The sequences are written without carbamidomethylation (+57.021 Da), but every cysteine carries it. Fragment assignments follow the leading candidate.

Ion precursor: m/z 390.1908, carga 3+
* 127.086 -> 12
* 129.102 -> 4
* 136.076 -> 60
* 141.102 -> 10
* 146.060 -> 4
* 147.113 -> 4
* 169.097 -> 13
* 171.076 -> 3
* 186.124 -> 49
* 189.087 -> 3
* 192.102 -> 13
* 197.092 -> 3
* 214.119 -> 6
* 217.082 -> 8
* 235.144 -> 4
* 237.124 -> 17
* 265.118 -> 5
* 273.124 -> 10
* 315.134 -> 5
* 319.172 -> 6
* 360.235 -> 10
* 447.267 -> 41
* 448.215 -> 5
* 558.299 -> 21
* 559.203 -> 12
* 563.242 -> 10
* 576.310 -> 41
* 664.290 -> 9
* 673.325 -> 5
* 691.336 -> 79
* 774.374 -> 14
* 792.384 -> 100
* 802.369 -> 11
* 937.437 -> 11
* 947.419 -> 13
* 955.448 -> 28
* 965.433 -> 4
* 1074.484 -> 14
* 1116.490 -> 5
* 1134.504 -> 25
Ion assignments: 147.113 [y1] | 360.235 [y3] | 447.267 [y4] | 576.310 [y5] | 691.336 [y6] | 792.384 [y7] | 955.448 [y8] | 214.119 [b2] | 129.102 [y1-H2O] | 558.299 [y5-H2O] | 673.325 [y6-H2O] | 774.374 [y7-H2O] | 937.437 [y8-H2O] | 197.092 [b2-NH3] | 186.124 [a2] | 189.087 [internal-TD-CO] | 217.082 [internal-TD] | 237.124 [internal-YT-CO] | 265.118 [internal-YT] | 136.076 [immonium Y]
First choice: NVYTDESGRK, 0.99
PTMs: none
Elemental formula: C48H77N15O19
Intensity explained: 73%
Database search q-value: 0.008
Measured neutral mass: 1167.551 Da
Order not shown by the fragments: N1-V2, G8-R9

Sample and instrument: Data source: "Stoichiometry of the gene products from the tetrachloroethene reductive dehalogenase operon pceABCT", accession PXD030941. Proteolysis: trypsin. Spectra from Orbitrap Exploris 480.